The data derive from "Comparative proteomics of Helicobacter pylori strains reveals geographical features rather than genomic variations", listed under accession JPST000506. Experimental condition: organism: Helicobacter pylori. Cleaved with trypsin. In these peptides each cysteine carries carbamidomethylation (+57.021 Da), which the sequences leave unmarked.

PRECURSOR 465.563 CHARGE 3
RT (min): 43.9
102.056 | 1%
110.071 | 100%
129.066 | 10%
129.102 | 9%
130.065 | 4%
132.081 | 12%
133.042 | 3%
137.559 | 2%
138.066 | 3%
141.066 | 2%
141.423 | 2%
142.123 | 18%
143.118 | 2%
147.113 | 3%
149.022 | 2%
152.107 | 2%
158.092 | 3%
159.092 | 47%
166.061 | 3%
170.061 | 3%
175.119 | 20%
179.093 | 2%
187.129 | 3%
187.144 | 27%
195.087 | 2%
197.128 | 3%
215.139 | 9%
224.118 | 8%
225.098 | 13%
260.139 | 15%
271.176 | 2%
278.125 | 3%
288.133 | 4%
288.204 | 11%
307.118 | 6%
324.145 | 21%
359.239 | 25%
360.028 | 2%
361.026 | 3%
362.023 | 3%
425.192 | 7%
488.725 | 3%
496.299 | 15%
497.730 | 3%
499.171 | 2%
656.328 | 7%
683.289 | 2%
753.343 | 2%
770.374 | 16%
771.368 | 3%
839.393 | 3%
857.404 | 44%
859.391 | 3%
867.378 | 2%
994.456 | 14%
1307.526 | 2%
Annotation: imm. H 110.071, imm. C(cam) 133.042, y1-NH3 158.092, imm. W 159.092, y1 175.119, a2 187.144, b2-H2O 197.128, b2 215.139, int(HS) 225.098, int(TW-CO) 260.139, y2-NH3 271.176, int(TW) 288.133, y2 288.204, int(WH) 324.145, y3 359.239, int(TWH) 425.192, y8-H2O^2 488.725, y4 496.299, y8^2 497.730, int(HSNC) 499.171, y5 656.328, y6-NH3 753.343, y6 770.374, y7-H2O 839.393, y7 857.404, y8 994.456
Top hit: ITWHSNCHALR
Conf.: 0.99
PTMs: only the fixed ones | Chemical formula: C60H91N21O16S | Theoretical neutral mass: 1393.6673 Da | Bond coverage: 9 of 10 | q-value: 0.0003 | Precursor neutral mass: 1393.667 Da | Stretches of unproven order: I1-T2